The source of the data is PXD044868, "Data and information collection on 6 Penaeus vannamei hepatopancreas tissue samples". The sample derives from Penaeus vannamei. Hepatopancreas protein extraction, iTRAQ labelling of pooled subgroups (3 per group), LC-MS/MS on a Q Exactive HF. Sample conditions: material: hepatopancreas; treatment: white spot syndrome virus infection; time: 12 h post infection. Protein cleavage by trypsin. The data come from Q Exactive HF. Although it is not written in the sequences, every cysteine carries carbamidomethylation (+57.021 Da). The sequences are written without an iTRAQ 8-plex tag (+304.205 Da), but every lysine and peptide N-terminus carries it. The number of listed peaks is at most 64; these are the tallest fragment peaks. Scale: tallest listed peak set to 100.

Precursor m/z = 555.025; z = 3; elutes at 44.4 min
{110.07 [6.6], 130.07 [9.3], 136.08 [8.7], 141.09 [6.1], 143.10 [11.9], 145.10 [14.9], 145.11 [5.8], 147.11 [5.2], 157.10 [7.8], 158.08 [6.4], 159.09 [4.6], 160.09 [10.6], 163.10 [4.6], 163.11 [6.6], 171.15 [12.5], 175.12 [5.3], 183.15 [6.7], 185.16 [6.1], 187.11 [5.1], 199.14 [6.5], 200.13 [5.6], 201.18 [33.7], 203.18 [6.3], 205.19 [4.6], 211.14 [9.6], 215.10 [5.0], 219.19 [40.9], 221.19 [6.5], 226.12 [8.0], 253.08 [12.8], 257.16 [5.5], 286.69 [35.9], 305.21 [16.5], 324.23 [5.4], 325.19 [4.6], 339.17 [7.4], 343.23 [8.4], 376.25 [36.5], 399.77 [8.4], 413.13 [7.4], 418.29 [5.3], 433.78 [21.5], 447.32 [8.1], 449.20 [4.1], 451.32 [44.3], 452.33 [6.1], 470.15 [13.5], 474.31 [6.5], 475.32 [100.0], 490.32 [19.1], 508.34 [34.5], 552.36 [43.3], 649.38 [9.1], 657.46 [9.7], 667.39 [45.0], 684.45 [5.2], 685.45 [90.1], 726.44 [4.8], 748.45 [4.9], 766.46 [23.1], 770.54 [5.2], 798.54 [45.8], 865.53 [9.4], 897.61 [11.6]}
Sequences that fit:
1. AVPLIVVDTK 99%
Mods: only the fixed ones | Calculated monoisotopic mass: 1662.0541 Da | Matched intensity: 56% | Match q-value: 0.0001 | Protein match: Coatomer subunit alpha (C7M84_017565, A0A3R7NR42) | Protein's organism: Penaeus vannamei | Precursor neutral mass: 1662.053 Da
Peak identities:
{110.07 [6.6] "unknown", 130.07 [9.3] "unknown", 136.08 [8.7] "unknown", 141.09 [6.1] "unknown", 143.10 [11.9] "unknown", 145.10 [14.9] "unknown", 145.11 [5.8] "unknown", 147.11 [5.2] "unknown", 157.10 [7.8] "unknown", 158.08 [6.4] "unknown", 159.09 [4.6] "unknown", 160.09 [10.6] "unknown", 163.10 [4.6] "unknown", 163.11 [6.6] "unknown", 171.15 [12.5] "internal VV-CO", 175.12 [5.3] "unknown", 183.15 [6.7] "internal PL-CO", 185.16 [6.1] "unknown", 187.11 [5.1] "internal VD-CO", 199.14 [6.5] "internal VV", 200.13 [5.6] "unknown", 201.18 [33.7] "unknown", 203.18 [6.3] "unknown", 205.19 [4.6] "unknown", 211.14 [9.6] "internal PL", 215.10 [5.0] "internal VD", 219.19 [40.9] "unknown", 221.19 [6.5] "unknown", 226.12 [8.0] "unknown", 253.08 [12.8] "unknown", 257.16 [5.5] "unknown", 286.69 [35.9] "unknown", 305.21 [16.5] "whole tag", 324.23 [5.4] "internal PLI", 325.19 [4.6] "y3-H2O^2+", 339.17 [7.4] "unknown", 343.23 [8.4] "unknown", 376.25 [36.5] "b1", 399.77 [8.4] "unknown", 413.13 [7.4] "unknown", 418.29 [5.3] "unknown", 433.78 [21.5] "unknown", 447.32 [8.1] "a2", 449.20 [4.1] "unknown", 451.32 [44.3] "y1", 452.33 [6.1] "unknown", 470.15 [13.5] "unknown", 474.31 [6.5] "unknown", 475.32 [100.0] "b2", 490.32 [19.1] "unknown", 508.34 [34.5] "unknown", 552.36 [43.3] "y2", 649.38 [9.1] "y3-H2O", 657.46 [9.7] "a4", 667.39 [45.0] "y3", 684.45 [5.2] "unknown", 685.45 [90.1] "b4", 726.44 [4.8] "unknown", 748.45 [4.9] "y4-H2O", 766.46 [23.1] "y4", 770.54 [5.2] "a5", 798.54 [45.8] "b5", 865.53 [9.4] "y5", 897.61 [11.6] "b6"}